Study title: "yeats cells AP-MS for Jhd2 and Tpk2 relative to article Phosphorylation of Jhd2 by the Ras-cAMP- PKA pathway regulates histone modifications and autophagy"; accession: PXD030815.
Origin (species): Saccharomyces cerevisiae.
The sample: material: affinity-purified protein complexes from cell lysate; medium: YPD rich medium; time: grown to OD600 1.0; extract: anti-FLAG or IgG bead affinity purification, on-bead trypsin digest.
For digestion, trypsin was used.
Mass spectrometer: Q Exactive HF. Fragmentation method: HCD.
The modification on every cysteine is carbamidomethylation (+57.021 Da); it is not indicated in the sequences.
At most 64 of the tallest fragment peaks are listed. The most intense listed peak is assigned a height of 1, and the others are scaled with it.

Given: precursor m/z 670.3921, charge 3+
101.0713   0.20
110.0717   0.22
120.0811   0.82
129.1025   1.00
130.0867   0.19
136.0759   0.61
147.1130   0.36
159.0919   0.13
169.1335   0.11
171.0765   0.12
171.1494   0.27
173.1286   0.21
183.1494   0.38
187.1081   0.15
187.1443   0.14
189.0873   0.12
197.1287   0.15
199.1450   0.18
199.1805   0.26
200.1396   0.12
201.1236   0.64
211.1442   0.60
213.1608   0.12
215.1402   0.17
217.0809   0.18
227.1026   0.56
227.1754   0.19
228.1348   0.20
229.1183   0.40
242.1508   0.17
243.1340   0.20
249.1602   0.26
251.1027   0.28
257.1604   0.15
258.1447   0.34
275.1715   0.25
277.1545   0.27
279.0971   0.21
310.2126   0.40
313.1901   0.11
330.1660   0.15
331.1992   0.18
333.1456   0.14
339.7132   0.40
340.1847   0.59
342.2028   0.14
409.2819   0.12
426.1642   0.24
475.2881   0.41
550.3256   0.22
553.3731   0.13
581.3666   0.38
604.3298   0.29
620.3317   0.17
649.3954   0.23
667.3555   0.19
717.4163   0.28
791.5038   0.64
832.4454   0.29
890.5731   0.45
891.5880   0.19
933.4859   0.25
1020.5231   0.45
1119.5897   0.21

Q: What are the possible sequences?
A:
1) KIPEIPLVVSTDLESIQK, probability 0.99

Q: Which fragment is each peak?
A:
| m/z | ion |
|---|---|
| 147.1130 | y1 |
| 275.1715 | y2 |
| 475.2881 | y4 |
| 604.3298 | y5 |
| 717.4163 | y6 |
| 832.4454 | y7 |
| 933.4859 | y8 |
| 1020.5231 | y9 |
| 1119.5897 | y10 |
| 581.3666 | b5 |
| 339.7132 | b6^2 |
| 791.5038 | b7 |
| 890.5731 | b8 |
| 129.1025 | y1-18 |
| 130.0867 | y1-17 |
| 257.1604 | y2-18 |
| 258.1447 | y2-17 |
| 331.1992 | b6-17^2 |
| 553.3731 | a5 |
| 310.2126 | int PLV |
| 330.1660 | int TDL |
| 340.1847 | int IPE |
| 409.2819 | int PLVV |
| 550.3256 | int PEIPL |
| 649.3954 | int PEIPLV |
| 101.0713 | immonium Q |

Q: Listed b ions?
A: b5, b6, b7 and b8.

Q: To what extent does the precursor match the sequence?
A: m/z (calc) = 670.3891; error = +4.4 ppm.